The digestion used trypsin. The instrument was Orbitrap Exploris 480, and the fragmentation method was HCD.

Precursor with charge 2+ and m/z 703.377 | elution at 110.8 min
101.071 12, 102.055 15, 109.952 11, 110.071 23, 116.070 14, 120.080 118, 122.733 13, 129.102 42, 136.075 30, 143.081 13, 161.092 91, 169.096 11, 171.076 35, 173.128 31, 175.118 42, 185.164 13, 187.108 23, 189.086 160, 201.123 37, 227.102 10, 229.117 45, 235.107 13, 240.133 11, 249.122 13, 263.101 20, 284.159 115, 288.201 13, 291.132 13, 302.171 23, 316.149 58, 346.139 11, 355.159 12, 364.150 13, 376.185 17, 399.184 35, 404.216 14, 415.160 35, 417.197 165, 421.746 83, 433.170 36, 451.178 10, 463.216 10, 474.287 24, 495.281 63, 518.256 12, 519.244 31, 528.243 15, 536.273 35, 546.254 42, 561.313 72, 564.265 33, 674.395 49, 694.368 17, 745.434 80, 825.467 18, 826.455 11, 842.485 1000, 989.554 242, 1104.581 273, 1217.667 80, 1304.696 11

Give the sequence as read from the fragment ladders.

The precursor has m/z 703.377 and charge 2+, which gives a neutral mass of 1404.739 Da.

y ladder as read from the C-terminus, with water plus a proton (19.018) as the base:
y1 175.118: +156.100 = R
y2 288.201: +113.083 = L/I
y4 561.313: +273.112 = a gap (could be C(+57.02) + L/I, or S + W, in either order)
y5 674.395: +113.082 = L/I
y6 745.434: +71.039 = A
y7 842.485: +97.051 = P
y8 989.554: +147.069 = F
y9 1104.581: +115.027 = D
y10 1217.667: +113.086 = L/I
y11 1304.696: +87.029 = S
Intact peptide (MH+) less the final y ion: 101.05 = T

From the N-terminus, the b series, with one proton (1.007) as its origin:
b2 189.086: +188.079 = a gap (could be G + M, or S + T, in either order)
b3 302.171: +113.085 = L/I
b4 417.197: +115.026 = D
b5 564.265: +147.068 = F

These singly charged ions give only part of the sequence: TSLDFPAL[273.112 Da]LR. L is written for L/I.

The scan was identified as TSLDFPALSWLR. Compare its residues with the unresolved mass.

Gap 273.112 -> SW (273.111)
Calculated mass 1404.740 Da; observed 1404.739 Da.

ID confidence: near certain
Marked peaks:
m/z 175.118: y1
m/z 288.201: y2
m/z 561.313: y4
m/z 674.395: y5
m/z 745.434: y6
m/z 842.485: y7
m/z 421.746: y7^2
m/z 989.554: y8
m/z 495.281: y8^2
m/z 1104.581: y9
m/z 1217.667: y10
m/z 1304.696: y11
m/z 189.086: b2
m/z 302.171: b3
m/z 417.197: b4
m/z 564.265: b5
m/z 825.467: y7-NH3
m/z 171.076: b2-H2O
m/z 284.159: b3-H2O
m/z 399.184: b4-H2O
m/z 546.254: b5-H2O
m/z 161.092: a2
m/z 536.273: a5
m/z 694.368: prec-H2O^2
m/z 169.096: int. PA
m/z 173.128: int. SL-CO
m/z 201.123: int. SL
m/z 229.117: int. LD
m/z 235.107: int. DF-CO
m/z 263.101: int. DF
m/z 316.149: int. SLD
m/z 376.185: int. LDF
m/z 463.216: int. SLDF
m/z 120.080: Imm-F